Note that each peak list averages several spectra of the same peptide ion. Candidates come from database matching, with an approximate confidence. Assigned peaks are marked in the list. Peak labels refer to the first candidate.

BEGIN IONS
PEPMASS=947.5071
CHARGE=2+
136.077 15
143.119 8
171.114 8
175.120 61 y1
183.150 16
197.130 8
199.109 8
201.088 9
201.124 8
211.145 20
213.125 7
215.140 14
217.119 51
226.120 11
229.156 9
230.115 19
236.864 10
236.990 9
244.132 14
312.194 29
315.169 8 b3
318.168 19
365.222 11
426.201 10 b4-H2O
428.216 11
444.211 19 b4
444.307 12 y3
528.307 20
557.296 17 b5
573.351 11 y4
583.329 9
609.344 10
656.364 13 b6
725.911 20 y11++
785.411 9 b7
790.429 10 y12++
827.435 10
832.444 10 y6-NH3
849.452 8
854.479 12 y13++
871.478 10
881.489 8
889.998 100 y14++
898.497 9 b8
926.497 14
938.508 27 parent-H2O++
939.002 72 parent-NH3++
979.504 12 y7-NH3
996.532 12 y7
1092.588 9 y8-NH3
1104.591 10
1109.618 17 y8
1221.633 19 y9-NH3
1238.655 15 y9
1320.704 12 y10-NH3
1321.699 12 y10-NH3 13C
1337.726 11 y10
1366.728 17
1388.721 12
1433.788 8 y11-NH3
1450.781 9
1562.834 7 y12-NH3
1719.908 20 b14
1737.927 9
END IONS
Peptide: DAKELVELFFEEIRR
Probability: 0.99
Modified residues: none
Elemental formula: C86H136N22O26
Calculated mass: 1892.9996 Da
Intensity explained: 56%
Source protein: Integration host factor subunit alpha (ihfA, P0A6X7)

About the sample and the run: The sample derives from Escherichia coli. Note that fragmentation was by HCD.